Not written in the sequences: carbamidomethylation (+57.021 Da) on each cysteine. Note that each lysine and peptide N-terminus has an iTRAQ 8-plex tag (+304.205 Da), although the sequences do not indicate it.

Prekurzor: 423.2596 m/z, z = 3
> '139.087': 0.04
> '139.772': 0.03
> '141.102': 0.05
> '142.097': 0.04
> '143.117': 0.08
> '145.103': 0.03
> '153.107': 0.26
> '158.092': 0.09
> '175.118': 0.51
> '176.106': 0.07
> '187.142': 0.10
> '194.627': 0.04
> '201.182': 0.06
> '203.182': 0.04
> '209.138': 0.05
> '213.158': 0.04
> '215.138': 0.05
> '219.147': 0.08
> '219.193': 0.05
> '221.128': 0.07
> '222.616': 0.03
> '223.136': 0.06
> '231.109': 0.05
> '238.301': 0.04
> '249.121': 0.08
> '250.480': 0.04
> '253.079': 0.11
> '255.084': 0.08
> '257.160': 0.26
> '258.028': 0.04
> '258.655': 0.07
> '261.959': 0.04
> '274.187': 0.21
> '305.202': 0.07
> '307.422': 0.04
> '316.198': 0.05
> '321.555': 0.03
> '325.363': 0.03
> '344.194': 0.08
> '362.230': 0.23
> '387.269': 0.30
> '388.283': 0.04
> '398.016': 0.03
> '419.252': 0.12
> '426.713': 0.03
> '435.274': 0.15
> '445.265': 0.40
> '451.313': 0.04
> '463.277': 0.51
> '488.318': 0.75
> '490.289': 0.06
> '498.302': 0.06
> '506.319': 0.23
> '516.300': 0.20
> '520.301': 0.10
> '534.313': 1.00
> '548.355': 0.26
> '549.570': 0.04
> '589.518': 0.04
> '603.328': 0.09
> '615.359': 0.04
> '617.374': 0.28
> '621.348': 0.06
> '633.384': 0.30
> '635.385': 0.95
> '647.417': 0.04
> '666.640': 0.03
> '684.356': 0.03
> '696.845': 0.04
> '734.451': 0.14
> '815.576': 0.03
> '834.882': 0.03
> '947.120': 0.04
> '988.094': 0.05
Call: GTAVFTIVR
Assignment confidence: 99%
PTMs: only the fixed ones; Theoretical neutral mass: 1266.7603 Da; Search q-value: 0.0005; Protein: Ricin B lectin domain-containing protein (PTTT1_LOCUS15548, A0A8J9X5B2); Residues: 65-73; Protein's organism: Phaeodactylum tricornutum
Ion assignments: 175.118 (y1 +R) | 274.187 (y2 +V) | 387.269 (y3 +I) | 488.318 (y4 +T) | 635.385 (y5 +F) | 734.451 (y6 +V) | 362.230 (b1 +G) | 463.277 (b2 +T) | 534.313 (b3 +A) | 633.384 (b4 +V) | 158.092 (y1-NH3) | 257.160 (y2-NH3) | 617.374 (y5-H2O) | 445.265 (b2-H2O) | 516.300 (b3-H2O) | 506.319 (a3) | 187.142 (internal TI-CO) | 213.158 (internal IV) | 215.138 (internal TI) | 221.128 (internal FT-CO) | 249.121 (internal FT)

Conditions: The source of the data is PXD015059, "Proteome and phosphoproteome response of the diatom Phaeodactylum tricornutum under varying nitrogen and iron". The biological material was derived from Phaeodactylum tricornutum. Sample conditions: material: cells. The peptides result from digestion with trypsin. Tandem mass spectra were obtained on LTQ Orbitrap Velos.